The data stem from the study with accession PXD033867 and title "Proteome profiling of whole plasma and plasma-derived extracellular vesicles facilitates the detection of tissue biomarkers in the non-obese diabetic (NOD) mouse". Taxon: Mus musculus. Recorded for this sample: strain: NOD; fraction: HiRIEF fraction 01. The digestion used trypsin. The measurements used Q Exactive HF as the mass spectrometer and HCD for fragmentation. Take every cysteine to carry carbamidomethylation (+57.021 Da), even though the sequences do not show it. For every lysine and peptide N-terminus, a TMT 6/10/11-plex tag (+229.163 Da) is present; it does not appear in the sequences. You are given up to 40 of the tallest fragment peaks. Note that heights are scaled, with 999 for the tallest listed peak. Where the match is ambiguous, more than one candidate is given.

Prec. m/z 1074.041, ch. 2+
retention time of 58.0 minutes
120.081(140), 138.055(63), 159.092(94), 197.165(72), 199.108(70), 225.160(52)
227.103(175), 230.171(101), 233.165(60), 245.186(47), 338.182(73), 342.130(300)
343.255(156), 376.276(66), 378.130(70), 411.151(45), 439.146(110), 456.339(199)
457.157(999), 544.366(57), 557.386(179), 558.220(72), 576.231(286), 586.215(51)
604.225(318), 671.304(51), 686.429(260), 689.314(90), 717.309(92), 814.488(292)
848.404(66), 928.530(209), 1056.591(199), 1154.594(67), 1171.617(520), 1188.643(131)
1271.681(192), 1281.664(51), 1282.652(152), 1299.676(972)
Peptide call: ILTEQNQDQPEDDFII (prob. 99%)
Modifications: only the fixed ones
Elemental formula: C91[13C]4H148N21[15N]O34
Calculated mass: 2146.0633 Da
From protein: Serglycin (Srgn, P13609)
Protein's organism: Mus musculus
Neutral mass: 2146.067 Da
Peak identities: 120.081 imm(F) | 199.108 internal-PE-CO | 227.103 internal-PE | 230.171 whole tag | 245.186 y2 | 342.130 internal-PED | 343.255 b1 | 378.130 internal-DDF | 456.339 b2 | 457.157 internal-PEDD | 557.386 b3 | 604.225 internal-PEDDF | 686.429 b4 | 717.309 internal-PEDDFI | 814.488 b5 | 848.404 y7 | 928.530 b6 | 1056.591 b7 | 1154.594 b8-NH3 | 1171.617 b8 | 1271.681 a9 | 1281.664 b9-H2O | 1282.652 b9-NH3 | 1299.676 b9